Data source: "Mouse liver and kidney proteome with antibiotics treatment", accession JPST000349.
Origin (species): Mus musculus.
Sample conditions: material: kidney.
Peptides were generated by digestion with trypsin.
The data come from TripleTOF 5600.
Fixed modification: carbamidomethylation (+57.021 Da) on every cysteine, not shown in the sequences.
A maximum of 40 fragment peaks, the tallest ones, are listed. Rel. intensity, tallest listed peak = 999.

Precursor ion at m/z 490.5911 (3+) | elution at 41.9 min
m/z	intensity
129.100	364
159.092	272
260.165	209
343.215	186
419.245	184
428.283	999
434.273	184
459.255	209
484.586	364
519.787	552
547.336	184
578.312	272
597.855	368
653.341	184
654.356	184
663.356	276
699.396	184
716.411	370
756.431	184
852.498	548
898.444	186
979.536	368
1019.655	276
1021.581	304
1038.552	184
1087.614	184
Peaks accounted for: Imm-W 159.092, y4 428.283, precursor-H2O 3+ 484.586, y9 2+ 519.787, y12-H2O 2+ 654.356, y12 2+ 663.356, y8 852.498
Best match: GSMGVWSSIHPALK [highly likely, 90%]
Modified residues: none; Formula: C66H104N18O18S; Monoisotopic mass: 1468.7497 Da; Matched intensity: 41%; Bonds covered: 4 of 13; From protein: Sodium-dependent neutral amino acid transporter B(0)AT1 (Slc6a19, Q9D687); Observed mass: 1468.751 Da